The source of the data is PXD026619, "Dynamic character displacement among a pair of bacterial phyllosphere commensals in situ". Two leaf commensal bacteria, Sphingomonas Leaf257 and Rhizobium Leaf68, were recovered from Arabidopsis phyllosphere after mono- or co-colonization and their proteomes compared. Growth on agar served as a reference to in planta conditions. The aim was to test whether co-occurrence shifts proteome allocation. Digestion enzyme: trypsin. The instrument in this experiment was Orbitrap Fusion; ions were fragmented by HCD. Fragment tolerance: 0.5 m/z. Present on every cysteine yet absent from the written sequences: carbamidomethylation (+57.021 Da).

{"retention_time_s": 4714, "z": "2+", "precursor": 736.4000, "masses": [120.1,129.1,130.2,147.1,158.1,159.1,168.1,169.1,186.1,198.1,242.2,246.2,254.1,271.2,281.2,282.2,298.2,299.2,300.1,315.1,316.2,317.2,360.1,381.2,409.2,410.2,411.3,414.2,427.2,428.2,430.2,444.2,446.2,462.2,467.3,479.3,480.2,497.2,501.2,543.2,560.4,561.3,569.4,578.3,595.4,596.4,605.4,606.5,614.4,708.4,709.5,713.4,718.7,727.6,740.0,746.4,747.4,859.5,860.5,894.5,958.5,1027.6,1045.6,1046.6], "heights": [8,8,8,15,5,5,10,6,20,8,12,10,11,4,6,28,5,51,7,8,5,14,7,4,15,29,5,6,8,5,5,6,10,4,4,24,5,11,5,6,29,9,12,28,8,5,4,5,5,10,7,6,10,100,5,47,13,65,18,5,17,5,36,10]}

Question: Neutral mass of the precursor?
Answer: Multiplying (m/z − 1.00728) by 2 gives a neutral mass of 1470.785 Da.

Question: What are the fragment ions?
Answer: 147.1 is y1+, 246.2 is y2+, 317.2 is y3+, 446.2 is y4+, 560.4 is y5+, 746.4 is y6+, 859.5 is y7+, 430.2 is y7++, 958.5 is y8+, 1045.6 is y9+, 186.1 is b2+, 299.2 is b3+, 427.2 is b4+, 129.1 is y1-H2O+, 543.2 is y5-NH3+, 1027.6 is y9-H2O+, 168.1 is b2-H2O+, 281.2 is b3-H2O+, 282.2 is b3-NH3+, 409.2 is b4-H2O+, 410.2 is b4-NH3+, 497.2 is b5-NH3+, 595.4 is b6-H2O+, 708.4 is b7-H2O+, 894.5 is b8-H2O+, 158.1 is a2+, 271.2 is a3+, 727.6 is parent-H2O++, 159.1 is immonium W, 411.3 is b4-NH3+ iso1, 561.3 is y5+ iso1, 747.4 is y6+ iso1, 860.5 is y7+ iso1, 1046.6 is y9+ iso1

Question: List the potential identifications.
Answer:
1. QGLQSVLWNEAVK | 99%

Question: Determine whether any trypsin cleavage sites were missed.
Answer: No missed cleavages.

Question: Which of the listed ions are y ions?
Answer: y1, y2, y3, y4, y5, y6, y7, y8 and y9.

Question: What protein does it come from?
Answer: Catalase (NS258_05565, A0A147IJX5, Sphingomonas sanguinis), residues 271 to 283 (shared; other genes: 3).